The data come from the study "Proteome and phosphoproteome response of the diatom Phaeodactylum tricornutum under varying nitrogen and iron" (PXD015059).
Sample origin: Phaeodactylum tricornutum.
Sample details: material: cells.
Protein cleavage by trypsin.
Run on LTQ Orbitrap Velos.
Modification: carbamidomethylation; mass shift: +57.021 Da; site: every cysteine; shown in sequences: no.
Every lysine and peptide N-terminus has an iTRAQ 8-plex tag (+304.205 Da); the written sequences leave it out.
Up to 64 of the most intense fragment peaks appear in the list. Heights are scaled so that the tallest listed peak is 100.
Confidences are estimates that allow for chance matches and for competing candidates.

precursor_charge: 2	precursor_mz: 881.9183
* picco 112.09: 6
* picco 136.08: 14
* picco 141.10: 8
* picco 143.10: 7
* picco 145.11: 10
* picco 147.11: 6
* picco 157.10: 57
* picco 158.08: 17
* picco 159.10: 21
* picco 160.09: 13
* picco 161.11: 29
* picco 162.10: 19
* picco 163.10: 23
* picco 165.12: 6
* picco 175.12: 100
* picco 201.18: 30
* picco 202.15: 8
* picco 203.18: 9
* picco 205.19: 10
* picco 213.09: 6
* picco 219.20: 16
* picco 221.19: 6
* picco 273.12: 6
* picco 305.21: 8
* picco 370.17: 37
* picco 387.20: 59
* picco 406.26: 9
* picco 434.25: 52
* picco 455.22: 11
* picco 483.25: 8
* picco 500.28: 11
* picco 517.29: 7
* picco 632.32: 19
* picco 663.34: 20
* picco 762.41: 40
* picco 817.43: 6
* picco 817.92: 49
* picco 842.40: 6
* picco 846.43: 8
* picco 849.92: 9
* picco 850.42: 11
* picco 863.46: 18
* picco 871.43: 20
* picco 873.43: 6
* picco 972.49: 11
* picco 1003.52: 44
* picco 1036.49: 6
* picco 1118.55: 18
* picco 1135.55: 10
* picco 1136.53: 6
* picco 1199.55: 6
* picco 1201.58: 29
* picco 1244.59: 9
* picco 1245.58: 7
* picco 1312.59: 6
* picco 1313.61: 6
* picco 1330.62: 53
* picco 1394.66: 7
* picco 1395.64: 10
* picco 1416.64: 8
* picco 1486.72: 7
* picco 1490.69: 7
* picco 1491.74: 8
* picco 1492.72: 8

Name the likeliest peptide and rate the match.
{"EM(+15.99)DGM(+15.99)TVYIPDR": 0.99}

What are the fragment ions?
R-NH3 immonium at 112.09, Y immonium at 136.08, y1 at 175.12, y2-NH3 at 273.12, whole tag at 305.21, y3-NH3 at 370.17, y3 at 387.20, a1 at 406.26, b1 at 434.25, y4-NH3 at 483.25, y4 at 500.28, b2-CH4SO at 517.29, b3-CH4SO at 632.32, y5 at 663.34, y6 at 762.41, y7-NH3 at 846.43, parent-CH4SO 2+ at 849.92, parent-CH4SO 2+ M+1 at 850.42, y7 at 863.46, y9-CH4SO at 1003.52, b7-CH4SO at 1036.49, b8-CH4SO at 1199.55